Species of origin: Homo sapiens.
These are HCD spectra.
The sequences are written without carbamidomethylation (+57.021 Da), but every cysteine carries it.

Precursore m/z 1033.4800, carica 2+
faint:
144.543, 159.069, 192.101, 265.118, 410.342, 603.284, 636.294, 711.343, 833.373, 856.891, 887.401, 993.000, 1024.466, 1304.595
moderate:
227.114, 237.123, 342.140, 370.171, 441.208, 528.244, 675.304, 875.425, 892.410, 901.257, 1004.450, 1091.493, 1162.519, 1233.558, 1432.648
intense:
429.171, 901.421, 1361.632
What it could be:
1. YTPSGQAGAAASESLFVSN(+0.98)HA - 99%
PTMs: deamidation on N19
Molecular formula: C89H132N24O33
Calculated monoisotopic mass: 2064.9389 Da
Error: +3.2 ppm
Explained intensity: 90%
Cleavages seen: 14 of 20
Source protein: Fructose-bisphosphate aldolase A (ALDOA, P04075)
Taxon: Homo sapiens
Precursor neutral mass: 2064.945 Da
Labelled peaks: 227.11: y2; 237.12: a2; 265.12: b2; 342.14: y3; 370.17: int(PSGQ); 429.17: y4; 441.21: int(PSGQA); 528.24: y5; 675.30: y6; 833.37: b9; 875.43: y8; 887.40: b10-17; 892.41: y19-18(2+); 901.42: y19(2+); 1004.45: y9; 1024.47: precursor-18(2+); 1091.49: y10; 1162.52: y11; 1233.56: y12; 1304.60: y13; 1361.63: y14; 1432.65: y15